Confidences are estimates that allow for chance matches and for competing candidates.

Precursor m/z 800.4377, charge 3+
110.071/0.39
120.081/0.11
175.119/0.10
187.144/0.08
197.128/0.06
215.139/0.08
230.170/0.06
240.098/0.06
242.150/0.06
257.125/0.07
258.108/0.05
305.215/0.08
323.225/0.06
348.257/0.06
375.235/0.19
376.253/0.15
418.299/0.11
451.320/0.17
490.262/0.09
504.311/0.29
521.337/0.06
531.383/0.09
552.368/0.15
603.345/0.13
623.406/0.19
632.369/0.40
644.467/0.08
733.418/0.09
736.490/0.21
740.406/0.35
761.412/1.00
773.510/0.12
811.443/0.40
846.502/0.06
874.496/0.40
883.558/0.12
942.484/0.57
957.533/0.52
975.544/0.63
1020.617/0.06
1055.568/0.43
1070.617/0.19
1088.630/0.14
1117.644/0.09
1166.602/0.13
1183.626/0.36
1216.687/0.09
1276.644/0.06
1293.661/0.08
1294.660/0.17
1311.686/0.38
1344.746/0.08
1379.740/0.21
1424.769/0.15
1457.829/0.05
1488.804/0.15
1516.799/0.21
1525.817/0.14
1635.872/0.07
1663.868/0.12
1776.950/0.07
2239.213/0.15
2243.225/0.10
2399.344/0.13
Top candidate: [TMTpro]-AQQEITIQQLMAHLDSIR
Confidence in the match: secure, 99%
Close rivals: none found
Chemical formula: C97[13C]7H176N28[15N]2O32S | Precursor mass error: -2.1 ppm | Order taken from the database: S16-I17
Identified fragments: b4 761.412 | b6 975.544 | y8 942.484 | b6-18 957.533 | y9 1055.568 | b5 874.496 | y7 811.443 | b3 632.369 | imm(H) 110.071 | y11 1311.686 | y10 1183.626 | y6 740.406 | b2 504.311 | b7-18 1070.617 | y3 375.235 | y11-17 1294.660 | b1 376.253 | y12 1424.769 | y13 1525.817 | b7 1088.630 | y5 603.345 | y10-17 1166.602 | y1 175.119 | y4 490.262 | a4 733.418 | b8 1216.687 | int(IT-28) 187.144 | intact tag 305.215 | b9 1344.746 | int(IT) 215.139 | int(QQ) 257.125 | int(QE-18) 240.098 | a5 846.502 | a1 348.257 | int(IT-18) 197.128 | int(IQ) 242.150 | int(QE) 258.108 | b10 1457.829
Likely also present: [TMTpro]-LLLESQEFDHFLATK[TMTpro] (3+, m/z 800.45): y1 451.320 | b2 531.383 | y2 552.368 | y3 623.406 | b3 644.467 | y4 736.490 | b4 773.510 | y5 883.558 | y6 1020.617 | b7 1117.644 | b9 1379.740 | b10 1516.799 | b11 1663.868 | b12 1776.950

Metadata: Origin (species): Rattus norvegicus. Recorded for this sample: material: hippocampus; time: aged (70 weeks old at start); tmt mix: ethanol gavage and water gavage rats; fraction: 8. Proteins were digested with trypsin. MS instrument: Q Exactive HF.